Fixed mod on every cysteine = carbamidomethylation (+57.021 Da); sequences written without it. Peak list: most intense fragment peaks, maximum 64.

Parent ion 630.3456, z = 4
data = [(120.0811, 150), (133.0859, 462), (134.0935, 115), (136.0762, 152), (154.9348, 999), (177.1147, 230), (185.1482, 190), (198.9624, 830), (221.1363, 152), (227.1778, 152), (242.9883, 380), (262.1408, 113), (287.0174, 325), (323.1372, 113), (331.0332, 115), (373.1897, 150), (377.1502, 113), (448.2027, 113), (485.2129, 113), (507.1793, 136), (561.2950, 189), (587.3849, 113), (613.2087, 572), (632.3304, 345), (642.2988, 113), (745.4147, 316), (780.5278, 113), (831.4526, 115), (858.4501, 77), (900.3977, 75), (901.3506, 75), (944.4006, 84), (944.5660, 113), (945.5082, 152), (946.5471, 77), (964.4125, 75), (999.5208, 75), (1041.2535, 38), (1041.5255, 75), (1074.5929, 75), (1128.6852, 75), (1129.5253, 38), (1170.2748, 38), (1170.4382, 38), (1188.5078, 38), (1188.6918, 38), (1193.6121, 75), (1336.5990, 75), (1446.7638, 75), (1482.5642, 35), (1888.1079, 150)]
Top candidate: LLVNKLVYNNCLESILALADDK
Confidence: probable
Elemental formula: C112H188N28O35S
Precursor error: +0.8 ppm
Share of listed intensity explained: 20%
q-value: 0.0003
Precursor neutral mass: 2517.353 Da
Residues the ladder does not order: V3-V7, Y8-L12, S14-I15, A19-D20, D21-K22
Explained peaks:
y2+: 262.1408
y4+: 448.2027
y5+: 561.2950
y6+: 632.3304
y7+: 745.4147
y9+: 945.5082
y10+: 1074.5929
b2+: 227.1778
b7+: 780.5278
immonium Y: 136.0762

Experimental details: Derived from Cucumis melo var. momordica. Sample details: material: phloem sap extracellular vesicles. The enzyme used for digestion was trypsin. For these measurements the instrument was TripleTOF 5600.